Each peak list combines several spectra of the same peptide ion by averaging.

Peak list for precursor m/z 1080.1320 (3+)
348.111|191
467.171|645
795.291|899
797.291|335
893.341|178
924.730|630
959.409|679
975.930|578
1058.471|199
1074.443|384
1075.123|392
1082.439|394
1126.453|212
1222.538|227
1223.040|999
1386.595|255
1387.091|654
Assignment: DSYTPAC(cam)PYAYPDGGESWHMTGHLC(cam)IPR (possible)
Peak identities:
ion	m/z
y21(2+)	1222.538
b4	467.171
b7	795.291
b10	1126.453
b3-H2O	348.111
precursor-NH3(3+)	1074.443

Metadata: The sample was taken from Zea mays. Fragmented by CID.